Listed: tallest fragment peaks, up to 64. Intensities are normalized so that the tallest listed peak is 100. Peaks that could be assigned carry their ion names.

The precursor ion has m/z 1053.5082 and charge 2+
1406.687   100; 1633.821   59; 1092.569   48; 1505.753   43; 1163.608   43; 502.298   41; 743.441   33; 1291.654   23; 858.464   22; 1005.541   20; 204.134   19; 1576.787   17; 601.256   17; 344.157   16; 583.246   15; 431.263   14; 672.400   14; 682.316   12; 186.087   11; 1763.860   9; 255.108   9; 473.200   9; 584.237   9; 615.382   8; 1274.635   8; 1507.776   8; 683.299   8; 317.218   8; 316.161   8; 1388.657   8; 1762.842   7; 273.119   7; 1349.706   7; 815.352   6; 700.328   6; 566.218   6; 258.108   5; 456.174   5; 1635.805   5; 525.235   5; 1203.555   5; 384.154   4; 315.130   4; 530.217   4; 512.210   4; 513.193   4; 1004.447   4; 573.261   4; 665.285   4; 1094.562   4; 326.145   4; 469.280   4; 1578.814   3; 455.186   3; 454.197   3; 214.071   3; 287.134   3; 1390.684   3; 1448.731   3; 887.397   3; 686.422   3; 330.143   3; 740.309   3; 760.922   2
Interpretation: none found
Measured neutral mass: 2105.002 Da

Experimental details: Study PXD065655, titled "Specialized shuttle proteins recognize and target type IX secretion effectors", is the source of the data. This sample is of Flavobacterium johnsoniae origin. Recorded for this sample: strain: CJ1827 (streptomycin-resistant derivative of ATCC 17061); material: cell lysate; medium: Casitone Yeast Extract (CYE); extract: anti-GFP co-immunoprecipitation after DSSO cross-linking. Digest: trypsin. Mass spectrometer used: Q Exactive Plus. The peak lists were processed by MaxQuant, which moves fragments of known charge to their 1+ m/z.